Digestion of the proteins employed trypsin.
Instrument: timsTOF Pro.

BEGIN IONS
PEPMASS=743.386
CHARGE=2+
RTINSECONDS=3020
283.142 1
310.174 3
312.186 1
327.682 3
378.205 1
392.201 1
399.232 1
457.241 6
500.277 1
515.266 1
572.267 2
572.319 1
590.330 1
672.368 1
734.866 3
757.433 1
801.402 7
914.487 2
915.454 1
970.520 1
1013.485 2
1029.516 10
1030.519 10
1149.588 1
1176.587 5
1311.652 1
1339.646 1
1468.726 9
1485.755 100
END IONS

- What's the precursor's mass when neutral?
  Neutral mass: 1484.757 Da; formula: (m/z − 1.00728) × 2.

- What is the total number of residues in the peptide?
  It has 12 residues.

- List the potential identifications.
  RELTATELDFYK
ID confidence: almost certain

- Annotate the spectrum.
  - y(2), 310.174
- y(3), 457.241
- y(4), 572.267
- b(3), 399.232
- b(4), 500.277
- b(6), 672.368
- b(7), 801.402
- b(8), 914.487
- b(9), 1029.516
- b(9)²⁺, 515.266
- b(10), 1176.587
- b(11), 1339.646
- y(11)-H2O, 1311.652
- b(6)-H2O²⁺, 327.682
- b(7)-H2O²⁺, 392.201
- parent-NH3²⁺, 734.866
- parent, 1485.755
- b(9) isotope, 1030.519

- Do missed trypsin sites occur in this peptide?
  1 missed, following R1.

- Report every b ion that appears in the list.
  b3, b4, b6, b7, b8, b9, b10 and b11.

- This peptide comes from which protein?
  Apolipoprotein M (GSONMT00052017001, A0A060YU50, Oncorhynchus mykiss), residues 160 to 171; number of other genes with the same peptide: 4.